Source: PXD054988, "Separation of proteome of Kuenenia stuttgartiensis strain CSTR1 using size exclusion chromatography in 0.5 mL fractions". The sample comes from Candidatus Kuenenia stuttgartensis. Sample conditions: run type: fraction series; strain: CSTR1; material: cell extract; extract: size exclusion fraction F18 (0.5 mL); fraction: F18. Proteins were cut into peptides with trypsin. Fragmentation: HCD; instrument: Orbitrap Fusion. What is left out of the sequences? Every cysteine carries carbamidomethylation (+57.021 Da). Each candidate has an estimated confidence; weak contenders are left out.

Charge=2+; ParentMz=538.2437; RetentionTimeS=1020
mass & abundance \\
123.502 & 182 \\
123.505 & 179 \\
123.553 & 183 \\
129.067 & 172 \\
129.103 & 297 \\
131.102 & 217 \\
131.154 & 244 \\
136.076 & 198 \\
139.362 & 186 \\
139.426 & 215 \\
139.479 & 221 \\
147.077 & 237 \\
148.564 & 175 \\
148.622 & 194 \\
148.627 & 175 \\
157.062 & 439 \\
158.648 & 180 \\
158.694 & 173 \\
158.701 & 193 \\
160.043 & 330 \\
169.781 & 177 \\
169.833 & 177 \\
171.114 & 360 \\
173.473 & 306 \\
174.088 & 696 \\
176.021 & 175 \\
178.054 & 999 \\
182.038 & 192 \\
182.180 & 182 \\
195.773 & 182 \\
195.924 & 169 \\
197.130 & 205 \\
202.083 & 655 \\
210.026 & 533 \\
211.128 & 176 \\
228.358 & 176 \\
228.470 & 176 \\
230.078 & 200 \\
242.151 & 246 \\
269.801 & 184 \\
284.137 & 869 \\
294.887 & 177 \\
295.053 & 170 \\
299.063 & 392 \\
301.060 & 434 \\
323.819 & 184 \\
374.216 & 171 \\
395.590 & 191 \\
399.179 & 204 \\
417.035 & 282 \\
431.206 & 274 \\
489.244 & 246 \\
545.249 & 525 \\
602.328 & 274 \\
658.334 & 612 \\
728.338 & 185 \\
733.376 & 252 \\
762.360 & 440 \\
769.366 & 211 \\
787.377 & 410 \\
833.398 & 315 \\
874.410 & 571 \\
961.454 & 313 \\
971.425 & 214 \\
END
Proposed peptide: NSSEINFHQ, confident, 99%
Matched intensity: 29%; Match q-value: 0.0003; Neutral mass: 1074.473 Da; Specificity: one end was not made by the enzyme; Residues the ladder does not order: N1-S2
Matched peaks: 147.08 = y1, 284.14 = y2, 431.21 = y3, 545.25 = y4, 658.33 = y5, 787.38 = y6, 874.41 = y7, 202.08 = b2, 129.07 = y1-H2O, 769.37 = y6-H2O, 174.09 = a2, 399.18 = internal-NFH